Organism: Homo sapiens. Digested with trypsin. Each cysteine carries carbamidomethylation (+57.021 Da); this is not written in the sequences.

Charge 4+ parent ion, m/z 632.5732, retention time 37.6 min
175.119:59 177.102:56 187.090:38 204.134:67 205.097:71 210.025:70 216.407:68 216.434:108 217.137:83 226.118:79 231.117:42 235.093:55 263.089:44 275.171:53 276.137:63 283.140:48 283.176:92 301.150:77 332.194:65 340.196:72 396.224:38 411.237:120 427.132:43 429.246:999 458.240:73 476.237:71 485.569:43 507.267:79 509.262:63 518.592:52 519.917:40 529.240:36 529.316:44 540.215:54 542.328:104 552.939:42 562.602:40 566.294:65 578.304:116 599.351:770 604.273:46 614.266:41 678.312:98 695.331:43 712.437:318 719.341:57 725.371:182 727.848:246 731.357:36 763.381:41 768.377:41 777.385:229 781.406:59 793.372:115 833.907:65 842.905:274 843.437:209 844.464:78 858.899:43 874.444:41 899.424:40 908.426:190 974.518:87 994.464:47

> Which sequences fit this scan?
GPKGPEEKKDCEVVMMIGLPGAGK
Certainty: 0.99
Also possible: -

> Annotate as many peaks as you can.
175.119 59 n/a
177.102 56 n/a
187.090 38 n/a
204.134 67 y2
205.097 71 n/a
210.025 70 n/a
216.407 68 n/a
216.434 108 n/a
217.137 83 n/a
226.118 79 internal PGA
231.117 42 internal VM
235.093 55 internal MM-CO
263.089 44 internal MM
275.171 53 y3
276.137 63 n/a
283.140 48 internal PGAG
283.176 92 b3
301.150 77 n/a
332.194 65 y4
340.196 72 b4
396.224 38 n/a
411.237 120 n/a
427.132 43 n/a
429.246 999 y5
458.240 73 n/a
476.237 71 n/a
485.569 43 b13+++
507.267 79 n/a
509.262 63 n/a
518.592 52 b14+++
519.917 40 n/a
529.240 36 n/a
529.316 44 n/a
540.215 54 n/a
542.328 104 y6
552.939 42 n/a
562.602 40 n/a
566.294 65 b6
578.304 116 n/a
599.351 770 y7
604.273 46 n/a
614.266 41 n/a
678.312 98 b12++
695.331 43 b7
712.437 318 y8
719.341 57 b13-NH3++
725.371 182 n/a
727.848 246 b13++
731.357 36 n/a
763.381 41 n/a
768.377 41 b14-H2O++
777.385 229 b14++
781.406 59 n/a
793.372 115 n/a
833.907 65 b15-H2O++
842.905 274 b15++
843.437 209 n/a
844.464 78 n/a
858.899 43 n/a
874.444 41 n/a
899.424 40 b16-H2O++
908.426 190 b16++
974.518 87 y10
994.464 47 n/a

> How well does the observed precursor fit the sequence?
Using the theoretical m/z of 632.5734, one obtains an error of -0.3 ppm.

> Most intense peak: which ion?
m/z 429.246 represents y5, namely the last 5 residues (PGAGK), charge 1+.

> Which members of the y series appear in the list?
y2, y3, y4, y5, y6, y7, y8 and y10.